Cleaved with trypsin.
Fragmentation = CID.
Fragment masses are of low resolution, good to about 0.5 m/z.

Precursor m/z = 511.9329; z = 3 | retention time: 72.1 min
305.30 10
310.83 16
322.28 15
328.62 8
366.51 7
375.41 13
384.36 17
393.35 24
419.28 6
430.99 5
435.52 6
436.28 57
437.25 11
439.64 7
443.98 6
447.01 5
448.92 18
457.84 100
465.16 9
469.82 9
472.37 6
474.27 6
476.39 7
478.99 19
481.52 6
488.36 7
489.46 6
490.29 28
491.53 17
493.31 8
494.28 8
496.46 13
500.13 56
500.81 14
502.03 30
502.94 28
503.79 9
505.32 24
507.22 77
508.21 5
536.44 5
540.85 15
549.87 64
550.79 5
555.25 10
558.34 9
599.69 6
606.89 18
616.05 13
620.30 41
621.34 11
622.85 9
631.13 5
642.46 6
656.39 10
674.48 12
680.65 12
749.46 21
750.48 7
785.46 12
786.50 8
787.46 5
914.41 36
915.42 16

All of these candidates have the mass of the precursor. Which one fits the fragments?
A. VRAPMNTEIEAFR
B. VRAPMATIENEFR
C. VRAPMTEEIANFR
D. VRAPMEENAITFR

C

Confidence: very high
Fragment annotation:
b(8) 2+: 457.84
y(4): 507.22
b(10) 2+: 549.87
y(3): 436.28
y(5): 620.30
b(8): 914.41
y(8) 2+ or y(4)-NH3: 490.29
b(7) 2+: 393.35
y(6): 749.46
b(8)-H2O 2+: 448.92
b(11) 2+: 606.89
b(7)-H2O 2+: 384.36
y(5) 2+: 310.83
b(8) iso1: 915.42
b(10)-H2O 2+: 540.85
y(2): 322.28
y(6) 2+: 375.41
b(7): 785.46
b(12) 2+: 680.65
y(5) iso1: 621.34
y(3) iso1: 437.25
b(6): 656.39
b(5): 555.25
b(7) iso1: 786.50
b(6) 2+: 328.62
y(6) iso1: 750.48
y(7) 2+: 439.64
y(3)-NH3: 419.28
y(4) iso1: 508.21